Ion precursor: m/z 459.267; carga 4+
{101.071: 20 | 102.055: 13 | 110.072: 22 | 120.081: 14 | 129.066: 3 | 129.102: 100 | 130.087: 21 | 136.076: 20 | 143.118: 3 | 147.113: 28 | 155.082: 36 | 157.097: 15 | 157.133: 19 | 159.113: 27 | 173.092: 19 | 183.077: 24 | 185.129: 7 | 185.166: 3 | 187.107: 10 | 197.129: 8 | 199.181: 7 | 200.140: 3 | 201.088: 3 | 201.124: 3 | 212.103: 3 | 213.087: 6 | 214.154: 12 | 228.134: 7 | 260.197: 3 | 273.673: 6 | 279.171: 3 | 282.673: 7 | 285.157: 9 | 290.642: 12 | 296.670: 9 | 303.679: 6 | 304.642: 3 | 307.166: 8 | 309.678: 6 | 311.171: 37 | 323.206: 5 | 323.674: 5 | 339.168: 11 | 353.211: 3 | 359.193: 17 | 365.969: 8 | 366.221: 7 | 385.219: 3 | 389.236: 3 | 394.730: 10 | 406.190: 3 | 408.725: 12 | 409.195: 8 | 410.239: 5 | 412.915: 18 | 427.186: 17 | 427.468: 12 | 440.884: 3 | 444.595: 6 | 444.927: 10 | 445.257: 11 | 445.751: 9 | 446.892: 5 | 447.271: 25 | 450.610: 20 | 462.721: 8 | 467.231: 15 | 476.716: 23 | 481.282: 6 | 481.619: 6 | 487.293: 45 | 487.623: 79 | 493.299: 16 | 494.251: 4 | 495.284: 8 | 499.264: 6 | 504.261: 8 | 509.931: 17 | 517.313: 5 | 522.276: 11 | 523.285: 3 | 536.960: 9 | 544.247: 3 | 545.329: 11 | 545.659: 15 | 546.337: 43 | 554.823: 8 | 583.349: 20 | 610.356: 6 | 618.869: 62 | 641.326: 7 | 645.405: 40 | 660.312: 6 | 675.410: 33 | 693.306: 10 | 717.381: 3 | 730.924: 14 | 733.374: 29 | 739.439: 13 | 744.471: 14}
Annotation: y1-H2O 129.102 | y12^2 618.869 | y5 546.337 | y6 645.405 | y13^2 675.410 | y1 147.113 | y4 447.271 | b2-H2O 183.077 | immonium H 110.072 | y1-NH3 130.087 | y13^3 450.610 | y11^2 583.349 | immonium Q 101.071 | a2 173.092 | y12^3 412.915 | y14^3 493.299 | b5-H2O 467.231 | y16^3 iso1 545.659 | y14-NH3^2 730.924 | y7 744.471 | y14^2 739.439 | a1 102.055 | b4-H2O 339.168 | y16^3 545.329 | internal GVQ 285.157 | internal AGV 228.134 | y5^2 273.673 | y12-NH3^2 610.356 | y6^2 323.206 | y11^3 389.236 | b2 201.088
Best hit: EAGVQIAGRHAVVVGRSK (prob. 0.99)
Molecular formula: C78H136N28O23
Calculated mass: 1833.0333 Da

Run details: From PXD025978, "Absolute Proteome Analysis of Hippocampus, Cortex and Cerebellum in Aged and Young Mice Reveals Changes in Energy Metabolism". Sample origin: Mus musculus. Experimental condition: strain: C57BL/10J; extract: SDS lysate, MED FASP LysC and trypsin digest. Enzymatic digestion was performed using trypsin. Instrument: Q Exactive HF; fragmentation: HCD.